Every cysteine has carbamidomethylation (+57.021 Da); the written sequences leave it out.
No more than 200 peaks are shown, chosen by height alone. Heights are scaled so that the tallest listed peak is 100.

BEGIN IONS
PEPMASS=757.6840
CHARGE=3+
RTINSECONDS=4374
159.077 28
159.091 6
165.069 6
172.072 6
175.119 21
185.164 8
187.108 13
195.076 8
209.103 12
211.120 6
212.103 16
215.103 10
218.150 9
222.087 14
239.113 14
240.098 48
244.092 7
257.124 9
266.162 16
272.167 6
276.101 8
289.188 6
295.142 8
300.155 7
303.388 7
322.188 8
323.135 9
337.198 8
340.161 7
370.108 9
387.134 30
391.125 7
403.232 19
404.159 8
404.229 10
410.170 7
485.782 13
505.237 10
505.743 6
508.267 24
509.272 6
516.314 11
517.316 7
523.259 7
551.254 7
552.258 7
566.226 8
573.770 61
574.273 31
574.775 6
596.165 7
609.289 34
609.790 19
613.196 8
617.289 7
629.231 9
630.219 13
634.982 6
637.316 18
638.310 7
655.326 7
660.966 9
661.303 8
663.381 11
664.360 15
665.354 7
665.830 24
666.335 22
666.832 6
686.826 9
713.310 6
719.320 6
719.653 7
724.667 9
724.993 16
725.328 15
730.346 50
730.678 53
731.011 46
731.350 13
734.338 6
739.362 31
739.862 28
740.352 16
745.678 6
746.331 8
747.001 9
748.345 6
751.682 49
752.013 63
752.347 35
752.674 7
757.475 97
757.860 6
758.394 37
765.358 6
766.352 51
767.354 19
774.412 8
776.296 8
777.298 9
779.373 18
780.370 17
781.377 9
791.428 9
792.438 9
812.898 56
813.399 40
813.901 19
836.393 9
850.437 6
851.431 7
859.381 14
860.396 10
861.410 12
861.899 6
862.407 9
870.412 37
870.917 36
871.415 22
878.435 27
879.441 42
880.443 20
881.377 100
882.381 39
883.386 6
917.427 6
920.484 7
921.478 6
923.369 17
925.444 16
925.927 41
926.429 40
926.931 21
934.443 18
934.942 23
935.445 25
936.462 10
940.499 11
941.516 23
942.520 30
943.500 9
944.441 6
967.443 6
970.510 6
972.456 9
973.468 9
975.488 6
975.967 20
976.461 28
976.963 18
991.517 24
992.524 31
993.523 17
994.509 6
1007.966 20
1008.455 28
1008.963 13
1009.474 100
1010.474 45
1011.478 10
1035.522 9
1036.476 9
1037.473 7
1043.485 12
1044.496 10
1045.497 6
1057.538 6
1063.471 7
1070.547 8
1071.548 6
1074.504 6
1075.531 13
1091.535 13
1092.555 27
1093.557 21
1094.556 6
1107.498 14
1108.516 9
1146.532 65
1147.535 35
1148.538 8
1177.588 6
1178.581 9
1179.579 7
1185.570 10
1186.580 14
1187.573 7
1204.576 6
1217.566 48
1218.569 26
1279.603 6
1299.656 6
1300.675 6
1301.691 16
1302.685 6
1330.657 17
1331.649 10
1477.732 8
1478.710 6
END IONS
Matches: {"QQM[Oxidation]QDFFLAHKDEEWFR": "confident, 99%"}
PTMs: oxidation on M3 | Molecular formula: C103H143N27O30S | Precursor error: +3.8 ppm | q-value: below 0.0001 | Protein's organism: Homo sapiens | Observed mass: 2270.030 Da
Peak identities:
y1	175.119
y2	322.188
y3	508.267
y5	766.352
y6	881.377
y7	1009.474
y7(2+)	505.237
y8	1146.532
y8(2+)	573.770
y9	1217.566
y9(2+)	609.289
y10	1330.657
y10(2+)	665.830
y11	1477.732
y11(2+)	739.362
y12(2+)	812.898
y13(2+)	870.412
y14(2+)	934.443
y15(2+)	1007.966
b2	257.124
b3	404.159
y5-H2O	748.345
y13-H2O(2+)	861.410
y13-NH3(2+)	861.899
y14-H2O(2+)	925.444
y14-NH3(2+)	925.927
y16-NH3(2+)	1063.471
b2-H2O	239.113
b2-NH3	240.098
b3-CH4SO	340.161
b3-NH3	387.134
b5-H2O	629.231
b5-NH3	630.219
b6-H2O	776.296
b7-H2O	923.369
b9-H2O	1107.498
b11-H2O(2+)	686.826
prec-H2O(3+)	751.682
internal AH	209.103
internal QD	244.092
internal HK	266.162
internal QM[Oxidation]	276.101
internal FF	295.142
internal AHK	337.198
internal DFF	410.170
imm(W)	159.091
y7(2+) 13C	505.743
y3 13C	509.272
y8(2+) 13C	574.273
y8(2+) 13C2	574.775
y9(2+) 13C	609.790
y10(2+) 13C	666.335
y10(2+) 13C2	666.832
y11(2+) 13C	739.862
prec-H2O(3+) 13C	752.013
prec-H2O(3+) 13C2	752.347
y5 13C	767.354
y12(2+) 13C	813.399
y12(2+) 13C2	813.901
y13-NH3(2+) 13C	862.407
y13(2+) 13C	870.917
y13(2+) 13C2	871.415
y6 13C	882.381
y6 13C2	883.386
y14-NH3(2+) 13C	926.429
y14-NH3(2+) 13C2	926.931
y14(2+) 13C	934.942
y14(2+) 13C2	935.445
y7 13C	1010.474
y7 13C2	1011.478
y8 13C	1147.535
y8 13C2	1148.538
y9 13C	1218.569

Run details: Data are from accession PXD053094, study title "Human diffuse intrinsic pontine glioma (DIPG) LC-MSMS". In terms of species, the sample is from Homo sapiens. The sample: material: anti-Flag immunoprecipitate from whole-cell lysate; extract: Flag affinity pull-down, SDS-PAGE gel bands. Enzyme used for proteolysis: trypsin. Tandem mass spectra were obtained on Q Exactive HF by means of HCD fragmentation.